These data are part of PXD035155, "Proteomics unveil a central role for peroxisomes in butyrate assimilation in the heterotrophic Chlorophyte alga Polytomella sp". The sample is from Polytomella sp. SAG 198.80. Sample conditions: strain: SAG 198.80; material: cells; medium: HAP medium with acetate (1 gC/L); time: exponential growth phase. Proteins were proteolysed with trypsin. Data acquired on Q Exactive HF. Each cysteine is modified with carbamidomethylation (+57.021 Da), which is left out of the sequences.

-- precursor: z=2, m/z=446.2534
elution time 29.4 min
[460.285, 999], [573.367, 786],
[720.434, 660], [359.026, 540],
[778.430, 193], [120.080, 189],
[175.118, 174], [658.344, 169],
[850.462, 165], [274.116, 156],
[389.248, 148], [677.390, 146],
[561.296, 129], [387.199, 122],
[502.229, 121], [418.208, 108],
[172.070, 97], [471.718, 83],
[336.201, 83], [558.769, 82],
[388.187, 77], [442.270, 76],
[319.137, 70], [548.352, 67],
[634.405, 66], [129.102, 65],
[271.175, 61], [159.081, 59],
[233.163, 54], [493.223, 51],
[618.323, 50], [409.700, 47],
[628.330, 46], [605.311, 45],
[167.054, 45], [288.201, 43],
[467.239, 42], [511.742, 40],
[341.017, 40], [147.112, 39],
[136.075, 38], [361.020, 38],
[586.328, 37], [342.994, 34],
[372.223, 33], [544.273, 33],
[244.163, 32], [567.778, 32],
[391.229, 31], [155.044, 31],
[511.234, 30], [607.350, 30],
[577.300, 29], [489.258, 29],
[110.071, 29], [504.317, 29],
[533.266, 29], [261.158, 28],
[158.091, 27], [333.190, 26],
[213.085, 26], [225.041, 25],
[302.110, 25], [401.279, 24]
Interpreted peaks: 175.118 [y1] | 288.201 [y2] | 389.248 [y3] | 460.285 [y4] | 573.367 [y5] | 720.434 [y6] | 172.070 [b2] | 319.137 [b3] | 158.091 [y1-NH3] | 271.175 [y2-NH3] | 372.223 [y3-NH3] | 442.270 [y4-H2O] | 155.044 [b2-NH3] | 302.110 [b3-NH3] | 233.163 [internal FL-CO] | 261.158 [internal FL] | 120.080 [imm. F]
Best candidate: GNFLATLR (99%)
PTMs: none
Elemental formula: C40H66N12O11
Monoisotopic mass: 890.4974 Da
Error: -5.8 ppm
Explained intensity: 50%
Cleavages seen: 6 of 7
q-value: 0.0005
From protein: NLE domain-containing protein (PPAR00522_LOCUS13612, A0A7S0YIW1)
Measured neutral mass: 890.492 Da
Residues whose order the peaks leave open: G1-N2